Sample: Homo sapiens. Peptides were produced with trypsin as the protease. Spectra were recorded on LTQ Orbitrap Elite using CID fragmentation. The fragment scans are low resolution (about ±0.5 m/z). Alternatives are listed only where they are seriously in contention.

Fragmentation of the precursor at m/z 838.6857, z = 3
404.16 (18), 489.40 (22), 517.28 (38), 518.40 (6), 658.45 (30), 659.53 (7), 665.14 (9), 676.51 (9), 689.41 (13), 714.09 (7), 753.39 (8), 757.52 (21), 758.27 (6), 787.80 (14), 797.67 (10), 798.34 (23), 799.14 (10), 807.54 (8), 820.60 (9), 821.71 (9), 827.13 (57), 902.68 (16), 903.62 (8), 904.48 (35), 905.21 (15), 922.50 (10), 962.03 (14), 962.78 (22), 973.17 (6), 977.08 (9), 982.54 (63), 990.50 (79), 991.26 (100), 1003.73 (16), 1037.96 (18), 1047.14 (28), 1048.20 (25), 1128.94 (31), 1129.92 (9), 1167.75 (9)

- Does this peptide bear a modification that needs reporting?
  The answer is no.

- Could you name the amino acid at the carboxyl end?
  K, lysine.

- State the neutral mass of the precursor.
  That works out to 2513.035 Da: (m/z − 1.00728) × 3.

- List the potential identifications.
  EEYIGDMYSHDGNTDEPEWVK [0.99]

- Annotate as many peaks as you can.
  990.50 (y17++), 904.48 (y15++), 1128.94 (y19++), 658.45 (y5), 1047.14 (y18++), 757.52 (y13++), 1003.73 (y8), 902.68 (y7), 962.03 (y16++), 787.80 (y6), 689.41 (b6-H2O), 820.60 (b7-H2O), 903.62 (y7 M+1), 714.09 (y12++), 659.53 (y5 M+1)

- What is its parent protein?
  Calumenin (CALU, O43852), residues 211 to 231.

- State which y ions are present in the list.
  y5, y6, y7, y8, y12, y13, y15, y16, y17, y18 and y19.

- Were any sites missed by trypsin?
  Zero missed sites.